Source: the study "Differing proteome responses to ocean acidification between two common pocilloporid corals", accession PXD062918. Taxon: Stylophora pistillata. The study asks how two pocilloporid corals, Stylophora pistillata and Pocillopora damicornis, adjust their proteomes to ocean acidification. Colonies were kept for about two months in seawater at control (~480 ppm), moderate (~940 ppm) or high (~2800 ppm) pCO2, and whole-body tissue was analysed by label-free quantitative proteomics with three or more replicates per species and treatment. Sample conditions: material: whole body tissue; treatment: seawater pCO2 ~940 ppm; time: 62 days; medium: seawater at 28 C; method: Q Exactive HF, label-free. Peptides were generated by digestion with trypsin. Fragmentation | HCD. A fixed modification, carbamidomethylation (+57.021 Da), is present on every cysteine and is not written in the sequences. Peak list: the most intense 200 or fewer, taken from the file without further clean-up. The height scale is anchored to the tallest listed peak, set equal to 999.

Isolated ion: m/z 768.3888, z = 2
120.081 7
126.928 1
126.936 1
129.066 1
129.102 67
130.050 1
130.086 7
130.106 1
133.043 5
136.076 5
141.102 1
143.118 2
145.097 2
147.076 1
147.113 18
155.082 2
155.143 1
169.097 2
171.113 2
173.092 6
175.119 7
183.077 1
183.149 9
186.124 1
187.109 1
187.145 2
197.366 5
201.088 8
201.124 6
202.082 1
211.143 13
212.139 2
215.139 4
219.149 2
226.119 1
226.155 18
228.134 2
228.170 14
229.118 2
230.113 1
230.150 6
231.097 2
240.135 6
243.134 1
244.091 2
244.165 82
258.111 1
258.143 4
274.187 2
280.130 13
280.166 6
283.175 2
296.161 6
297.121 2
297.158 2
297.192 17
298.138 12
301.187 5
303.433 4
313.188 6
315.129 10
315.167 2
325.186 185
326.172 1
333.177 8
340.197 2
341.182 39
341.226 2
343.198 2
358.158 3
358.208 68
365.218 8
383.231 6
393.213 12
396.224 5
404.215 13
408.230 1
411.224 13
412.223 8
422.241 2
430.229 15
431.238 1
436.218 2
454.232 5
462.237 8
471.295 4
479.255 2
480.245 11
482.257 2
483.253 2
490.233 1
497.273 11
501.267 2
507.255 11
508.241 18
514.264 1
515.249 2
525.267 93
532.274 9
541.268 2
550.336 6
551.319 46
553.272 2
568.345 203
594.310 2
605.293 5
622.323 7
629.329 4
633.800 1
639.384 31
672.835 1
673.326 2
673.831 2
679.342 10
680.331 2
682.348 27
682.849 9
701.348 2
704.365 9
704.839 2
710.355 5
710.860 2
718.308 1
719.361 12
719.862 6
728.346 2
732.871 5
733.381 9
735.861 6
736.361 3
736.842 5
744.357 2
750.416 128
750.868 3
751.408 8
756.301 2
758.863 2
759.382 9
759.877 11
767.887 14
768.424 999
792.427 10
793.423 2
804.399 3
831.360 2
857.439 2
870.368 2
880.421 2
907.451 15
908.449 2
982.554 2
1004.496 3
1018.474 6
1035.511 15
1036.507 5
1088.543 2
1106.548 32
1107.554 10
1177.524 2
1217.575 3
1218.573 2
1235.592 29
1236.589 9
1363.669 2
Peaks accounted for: 120.081: F immonium | 129.102: y1-H2O | 130.086: y1-NH3 | 130.106: y1-H2O M+1 | 145.097: a2 | 147.113: y1 | 155.082: b2-H2O | 173.092: b2 | 258.143: y2-H2O | 283.175: b3-H2O | 301.187: b3 | 315.167: y3-H2O | 333.177: y3 | 404.215: y4 | 430.229: b4 | 454.232: y8++ | 483.253: b5-H2O | 501.267: b5 | 514.264: y5-H2O | 515.249: y5-NH3 | 532.274: y5 | 629.329: b6 | 673.831: y12-NH3++ | 679.342: y6 | 682.348: y12++ | 682.849: y12++ M+1 | 732.871: y13++ | 744.357: b7 | 759.382: prec-H2O++ | 759.877: prec-NH3++ | 792.427: y7 | 857.439: b8 | 907.451: y8 | 908.449: y8 M+1 | 1035.511: y9 | 1036.507: y9 M+1 | 1088.543: y10-H2O | 1106.548: y10 | 1107.554: y10 M+1 | 1217.575: y11-H2O | 1218.573: y11-H2O M+1 | 1235.592: y11 | 1236.589: y11 M+1
Peptide matches:
1) ATKEAQDLFQAGEK	99%
Mods: none | Mass error: +0.2 ppm | Matched intensity: 14% | Cleavages seen: 12 of 13 | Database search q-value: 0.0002 | Protein: Annexin (ANXA7, A0A2B4SSD9) | Species: Stylophora pistillata